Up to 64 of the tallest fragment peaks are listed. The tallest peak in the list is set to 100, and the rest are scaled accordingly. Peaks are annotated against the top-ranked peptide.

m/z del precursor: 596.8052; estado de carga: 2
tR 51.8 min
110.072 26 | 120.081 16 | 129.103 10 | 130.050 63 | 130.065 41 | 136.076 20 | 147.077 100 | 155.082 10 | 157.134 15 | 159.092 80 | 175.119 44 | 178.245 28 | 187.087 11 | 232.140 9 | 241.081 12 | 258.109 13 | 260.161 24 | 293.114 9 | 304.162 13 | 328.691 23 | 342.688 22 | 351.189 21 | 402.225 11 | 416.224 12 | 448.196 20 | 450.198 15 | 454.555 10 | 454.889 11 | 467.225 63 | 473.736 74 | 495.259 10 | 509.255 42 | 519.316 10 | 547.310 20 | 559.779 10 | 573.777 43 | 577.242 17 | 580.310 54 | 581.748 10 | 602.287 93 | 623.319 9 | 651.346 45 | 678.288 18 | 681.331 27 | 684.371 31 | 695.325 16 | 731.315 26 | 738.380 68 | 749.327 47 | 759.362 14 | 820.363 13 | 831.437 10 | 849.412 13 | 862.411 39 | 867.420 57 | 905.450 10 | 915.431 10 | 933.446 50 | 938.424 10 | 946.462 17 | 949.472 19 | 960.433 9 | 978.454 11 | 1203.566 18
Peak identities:
m/z 147.08: y1
m/z 260.16: y2
m/z 448.20: b3
m/z 577.24: b4
m/z 678.29: b5
m/z 749.33: b6
m/z 862.41: b7
m/z 933.45: b8
m/z 467.23: b8^2
m/z 130.05: y1-NH3
m/z 731.32: b6-H2O
m/z 915.43: b8-H2O
m/z 905.45: a8
m/z 110.07: immonium H
m/z 120.08: immonium F
m/z 136.08: immonium Y
Candidate: FYHETAIAIQ
Conf.: 99%
Competing matches: none found
Mods: none
Chemical formula: C56H81N13O16
Share of listed intensity explained: 32%
Bond coverage: 7 of 9
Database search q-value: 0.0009
Peptide ends: one end was not made by the enzyme
Order not shown by the fragments: F1-H3

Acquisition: Derived from Moorella thermoacetica ATCC 39073. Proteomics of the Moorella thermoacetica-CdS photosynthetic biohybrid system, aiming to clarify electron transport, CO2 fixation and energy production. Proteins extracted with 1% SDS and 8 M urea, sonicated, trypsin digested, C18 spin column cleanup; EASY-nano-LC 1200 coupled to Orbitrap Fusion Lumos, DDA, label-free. Experimental condition: strain: ATCC 39073. Cleavage enzyme: trypsin. Spectra were recorded on Orbitrap Fusion Lumos using HCD fragmentation.